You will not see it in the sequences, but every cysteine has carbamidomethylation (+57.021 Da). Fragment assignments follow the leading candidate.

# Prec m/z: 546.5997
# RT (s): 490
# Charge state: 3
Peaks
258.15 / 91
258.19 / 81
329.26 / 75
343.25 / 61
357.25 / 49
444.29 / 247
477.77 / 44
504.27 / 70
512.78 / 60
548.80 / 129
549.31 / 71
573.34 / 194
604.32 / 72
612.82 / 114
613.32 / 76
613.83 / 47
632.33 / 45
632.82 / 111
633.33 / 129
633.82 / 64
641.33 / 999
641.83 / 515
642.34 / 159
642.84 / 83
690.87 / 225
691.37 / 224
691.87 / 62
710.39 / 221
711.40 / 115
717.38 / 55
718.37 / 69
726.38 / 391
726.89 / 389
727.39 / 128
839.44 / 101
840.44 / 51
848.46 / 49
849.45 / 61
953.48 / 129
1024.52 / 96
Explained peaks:
y3 343.25
y4 444.29
y5 573.34
y6 710.39
y7 839.44
y8 953.48
y9 1024.52
y9^2 512.78
y11^2 612.82
y12^2 641.33
y13^2 690.87
y14^2 726.38
b3 258.15
b4 357.25
y12-H2O^2 632.33
y14-H2O^2 717.38
a4 329.26
y6+i 711.40
y7+i 840.44
Leading candidate: SVAVGEAANEHETAPR - firm, 99%
PTMs: none
Monoisotopic mass: 1636.7805 Da
Precursor error: -2.0 ppm
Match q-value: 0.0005
From protein: Long-chain-fatty-acid--CoA ligase 4 (FAA4, P47912)
Position in protein: 6-21
Organism: Saccharomyces cerevisiae
Cleavage: one end was not made by the enzyme

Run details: Material from Saccharomyces cerevisiae was analysed. Digestion enzyme: trypsin. Fragments were measured at unit resolution, so match them within 0.5 m/z.